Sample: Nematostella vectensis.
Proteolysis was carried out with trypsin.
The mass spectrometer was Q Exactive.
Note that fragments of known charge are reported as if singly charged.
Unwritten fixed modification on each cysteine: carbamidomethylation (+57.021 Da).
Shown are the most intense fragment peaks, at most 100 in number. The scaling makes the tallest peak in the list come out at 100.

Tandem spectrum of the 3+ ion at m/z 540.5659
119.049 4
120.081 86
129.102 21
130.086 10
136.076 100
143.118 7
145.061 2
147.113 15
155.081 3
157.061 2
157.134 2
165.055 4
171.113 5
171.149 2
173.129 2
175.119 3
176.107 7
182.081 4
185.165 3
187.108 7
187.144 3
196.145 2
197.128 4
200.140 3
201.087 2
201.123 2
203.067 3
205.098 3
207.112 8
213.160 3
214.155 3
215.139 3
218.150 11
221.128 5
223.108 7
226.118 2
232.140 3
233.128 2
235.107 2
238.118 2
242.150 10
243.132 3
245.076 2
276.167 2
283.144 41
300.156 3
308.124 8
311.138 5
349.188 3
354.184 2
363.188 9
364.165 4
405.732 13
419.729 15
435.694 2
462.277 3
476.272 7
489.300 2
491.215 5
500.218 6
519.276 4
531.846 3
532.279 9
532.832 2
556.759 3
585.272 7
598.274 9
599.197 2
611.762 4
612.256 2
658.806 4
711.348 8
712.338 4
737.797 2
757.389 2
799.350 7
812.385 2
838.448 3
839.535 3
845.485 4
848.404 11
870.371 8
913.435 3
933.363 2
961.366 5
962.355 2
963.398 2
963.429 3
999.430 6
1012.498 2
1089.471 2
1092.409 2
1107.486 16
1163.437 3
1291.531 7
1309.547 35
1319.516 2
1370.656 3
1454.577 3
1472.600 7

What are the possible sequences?
* FYSDGSDHGTGFMAK (prob. 99%)

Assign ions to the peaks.
  136.076 Imm-Y
  120.081 Imm-F
  283.144 a2
  1309.547 y13
  129.102 y1-18
  1107.486 y11
  147.113 y1
  848.404 y8
  218.150 y2
  130.086 y1-17
  711.348 y7
  1472.600 y14
  1291.531 y13-18
  311.138 b2
  611.762 y12^2+
  200.140 y2-18
  1454.577 y14-18
  203.067 internal SD
  349.188 y3
  205.098 internal GF
  963.429 y9
  201.123 y2-17
  1089.471 y11-18
  145.061 internal GS

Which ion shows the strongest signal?
m/z: 136.076 | Ion: Imm-Y | Description: the immonium ion of tyrosine

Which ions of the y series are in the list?
y1, y2, y3, y7, y8, y9, y11, y12, y13 and y14.

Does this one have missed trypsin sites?
The peptide contains none.

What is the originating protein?
CUB domain-containing protein (NEMVEDRAFT_v1g232647, A7S3L6), residues 136 to 150.